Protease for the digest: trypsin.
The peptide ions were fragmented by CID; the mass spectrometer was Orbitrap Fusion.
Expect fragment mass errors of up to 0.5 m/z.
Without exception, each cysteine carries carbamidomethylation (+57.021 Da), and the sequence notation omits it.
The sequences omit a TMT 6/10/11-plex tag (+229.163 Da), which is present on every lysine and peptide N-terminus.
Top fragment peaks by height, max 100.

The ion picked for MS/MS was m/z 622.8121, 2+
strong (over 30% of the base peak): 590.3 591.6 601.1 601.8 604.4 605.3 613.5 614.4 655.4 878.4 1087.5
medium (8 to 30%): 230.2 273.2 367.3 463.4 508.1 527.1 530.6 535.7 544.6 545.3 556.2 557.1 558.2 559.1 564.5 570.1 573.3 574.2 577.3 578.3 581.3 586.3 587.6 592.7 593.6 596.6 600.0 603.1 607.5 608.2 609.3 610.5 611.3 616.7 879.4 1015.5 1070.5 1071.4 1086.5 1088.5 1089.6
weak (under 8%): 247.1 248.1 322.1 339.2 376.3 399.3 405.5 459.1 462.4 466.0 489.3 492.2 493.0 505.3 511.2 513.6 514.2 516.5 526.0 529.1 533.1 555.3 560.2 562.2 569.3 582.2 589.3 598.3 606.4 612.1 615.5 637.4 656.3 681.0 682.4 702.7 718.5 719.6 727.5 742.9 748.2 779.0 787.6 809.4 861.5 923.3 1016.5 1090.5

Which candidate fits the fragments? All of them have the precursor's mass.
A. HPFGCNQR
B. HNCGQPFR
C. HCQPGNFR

C. Matching the b and y ions to the spectrum gives 6 for A, 8 for B and 16 for C.

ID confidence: 99%
Peak assignments: 339.2 [a1] | 367.3 [b1] | 527.1 [b2] | 573.3 [y5-NH3] | 590.3 [y5] | 613.5 [precursor-H2O++] | 637.4 [b3-H2O] | 655.4 [b3] | 656.3 [b3 13C] | 809.4 [b5] | 861.5 [y7-NH3] | 878.4 [y7] | 879.4 [y7 13C] | 1070.5 [b7]